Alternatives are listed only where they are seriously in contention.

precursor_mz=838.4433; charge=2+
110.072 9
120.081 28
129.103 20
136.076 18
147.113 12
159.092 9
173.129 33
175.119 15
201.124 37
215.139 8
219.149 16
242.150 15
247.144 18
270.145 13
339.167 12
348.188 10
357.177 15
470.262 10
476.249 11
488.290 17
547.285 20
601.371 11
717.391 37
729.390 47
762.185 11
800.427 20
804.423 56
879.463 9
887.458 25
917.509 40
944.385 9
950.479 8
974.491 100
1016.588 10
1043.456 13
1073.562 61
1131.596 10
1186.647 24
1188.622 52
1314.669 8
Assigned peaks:
y1: 147.113
y3: 348.188
y4: 476.249
y5: 547.285
y7: 717.391
y8: 804.423
y9: 917.509
y11: 1131.596
y12: 1188.622
b2: 201.124
y1-H2O: 129.103
y15-H2O^2: 729.390
b3-H2O: 270.145
b4-H2O: 357.177
b5-H2O: 470.262
a2: 173.129
int. GLA: 242.150
Candidate: SLSSLGDVISGLAQNSK, probability 0.99
Chemical formula: C70H122N20O27
Share of listed intensity explained: 49%
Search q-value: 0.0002
Order taken from the database: S1-L2, S3-L5, D7-V8, G11-L12, N15-S16

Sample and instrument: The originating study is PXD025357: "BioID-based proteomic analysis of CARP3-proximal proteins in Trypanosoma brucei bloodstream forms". Sample source (organism): Trypanosoma brucei. BioID streptavidin enrichment; short SDS-PAGE single band, reduction, alkylation, in-gel trypsin digest; nanoLC C18 108 min gradient on Q Exactive, positive mode, top-12 data-dependent HCD. Sample details: material: cells; time: bloodstream form. The protease here was trypsin. The measurements were made on Q Exactive. The peak lists were processed by MaxQuant, which moves fragments of known charge to their 1+ m/z.